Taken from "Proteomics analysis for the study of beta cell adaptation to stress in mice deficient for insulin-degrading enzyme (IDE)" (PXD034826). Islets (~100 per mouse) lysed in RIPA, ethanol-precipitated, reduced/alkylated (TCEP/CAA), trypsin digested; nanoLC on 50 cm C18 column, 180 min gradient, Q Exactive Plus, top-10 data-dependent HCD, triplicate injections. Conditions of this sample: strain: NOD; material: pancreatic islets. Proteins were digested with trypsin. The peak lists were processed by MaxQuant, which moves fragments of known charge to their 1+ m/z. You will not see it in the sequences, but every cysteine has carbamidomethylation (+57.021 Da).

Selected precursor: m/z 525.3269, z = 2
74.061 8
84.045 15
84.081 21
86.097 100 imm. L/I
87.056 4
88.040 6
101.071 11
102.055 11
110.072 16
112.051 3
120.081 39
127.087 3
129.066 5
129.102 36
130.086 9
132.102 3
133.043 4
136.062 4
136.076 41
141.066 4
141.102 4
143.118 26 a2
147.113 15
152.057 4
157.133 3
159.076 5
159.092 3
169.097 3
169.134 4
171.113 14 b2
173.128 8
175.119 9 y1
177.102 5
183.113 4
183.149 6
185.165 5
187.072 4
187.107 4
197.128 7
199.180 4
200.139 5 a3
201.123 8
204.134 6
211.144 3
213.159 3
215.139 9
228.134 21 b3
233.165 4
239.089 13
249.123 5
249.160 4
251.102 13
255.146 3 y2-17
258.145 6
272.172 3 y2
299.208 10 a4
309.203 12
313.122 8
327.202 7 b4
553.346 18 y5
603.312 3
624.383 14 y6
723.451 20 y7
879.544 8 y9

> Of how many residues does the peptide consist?
11 residues.

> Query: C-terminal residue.
Arginine, symbol R.

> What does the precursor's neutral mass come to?
1048.639 Da, calculated as (m/z − 1.00728) × 2.

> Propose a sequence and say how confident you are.
#1 VAGVVAPALPR (prob. 99%)